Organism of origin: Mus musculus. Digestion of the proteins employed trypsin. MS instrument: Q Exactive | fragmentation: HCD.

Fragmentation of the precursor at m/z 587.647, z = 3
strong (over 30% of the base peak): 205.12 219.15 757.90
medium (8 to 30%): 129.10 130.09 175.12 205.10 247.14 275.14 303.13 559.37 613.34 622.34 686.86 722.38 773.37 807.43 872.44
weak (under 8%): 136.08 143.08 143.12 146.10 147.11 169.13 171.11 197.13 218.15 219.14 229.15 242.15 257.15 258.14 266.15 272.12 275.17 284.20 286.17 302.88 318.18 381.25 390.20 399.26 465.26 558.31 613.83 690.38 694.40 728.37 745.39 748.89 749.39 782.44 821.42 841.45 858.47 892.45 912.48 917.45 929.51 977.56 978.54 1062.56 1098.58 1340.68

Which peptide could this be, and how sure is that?
#1 FVAAEQSVALGEEVRR - 99%

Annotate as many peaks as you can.
y1 +R 175.12 | y6 745.39 | y7 +L 858.47 | y8 +A 929.51 | y8^2 465.26 | y10^2 +SV 558.31 | y11^2 +Q 622.34 | y12^2 +E 686.86 | y13^2 +A 722.38 | y14^2 +A 757.90 | y15^2 +V 807.43 | b2 +FV 247.14 | b3 +A 318.18 | y6-NH3 728.37 | y7-NH3 841.45 | y8-NH3 912.48 | y10-NH3 1098.58 | y11-H2O^2 613.34 | y11-NH3^2 613.83 | y14-H2O^2 748.89 | a2 219.15 | int. AA 143.08 | int. VA-CO 143.12 | int. VA 171.11 | int. VAA 242.15 | int. SVA 258.14 | int. AAE 272.12 | int. VAL 284.20 | y14-H2O^2 iso1 749.39

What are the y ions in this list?
y1, y6, y7, y8, y10, y11, y12, y13, y14 and y15.

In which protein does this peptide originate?
Heat shock 70 kDa protein 12B (Hspa12b, Q9CZJ2), residues 577 to 592.

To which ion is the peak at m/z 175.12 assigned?
Ion y1 is the peak at m/z 175.12: the last residue (R), charge 1+.